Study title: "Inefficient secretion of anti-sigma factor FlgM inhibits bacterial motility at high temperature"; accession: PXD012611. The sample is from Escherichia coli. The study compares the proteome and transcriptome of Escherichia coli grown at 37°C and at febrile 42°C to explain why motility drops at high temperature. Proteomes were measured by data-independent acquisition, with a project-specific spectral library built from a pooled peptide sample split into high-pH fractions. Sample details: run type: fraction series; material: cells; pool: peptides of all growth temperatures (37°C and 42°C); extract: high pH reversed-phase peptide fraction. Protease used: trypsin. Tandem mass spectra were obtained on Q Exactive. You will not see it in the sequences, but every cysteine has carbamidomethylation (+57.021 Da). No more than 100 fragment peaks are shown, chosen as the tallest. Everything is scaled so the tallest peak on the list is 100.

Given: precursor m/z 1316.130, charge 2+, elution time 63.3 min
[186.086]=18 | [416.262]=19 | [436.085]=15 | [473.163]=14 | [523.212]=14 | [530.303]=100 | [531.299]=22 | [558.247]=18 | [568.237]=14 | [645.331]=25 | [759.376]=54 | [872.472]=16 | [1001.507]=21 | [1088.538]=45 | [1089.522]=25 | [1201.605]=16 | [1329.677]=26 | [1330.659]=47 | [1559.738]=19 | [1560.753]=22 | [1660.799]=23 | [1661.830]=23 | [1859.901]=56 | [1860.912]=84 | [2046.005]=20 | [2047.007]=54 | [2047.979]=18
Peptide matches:
- NAN[Deamidated]DGISVAQTTEGALSEINN[Deamidated]NLQR (0.55)
- N[Deamidated]ANDGISVAQTTEGALSEINN[Deamidated]NLQR (0.15)
- NAN[Deamidated]DGISVAQTTEGALSEINNN[Deamidated]LQR (0.15)
The site of the modification is ambiguous.
From protein: Flagellin (fliC, P04949) | Residues: 67-91 | Organism: Escherichia coli | Precursor neutral mass: 2630.245 Da
Peak identities, taking the likeliest candidate: 186.086 (b2) | 416.262 (y3) | 473.163 (b5) | 530.303 (y4) | 568.237 (b6-H2O) | 645.331 (y5) | 759.376 (y6) | 872.472 (y7) | 1001.507 (y8) | 1088.538 (y9) | 1201.605 (y10) | 1329.677 (y12) | 1559.738 (y14) | 1560.753 (y14 isotope) | 1660.799 (y15) | 1859.901 (y17) | 1860.912 (y17 isotope) | 2046.005 (y19)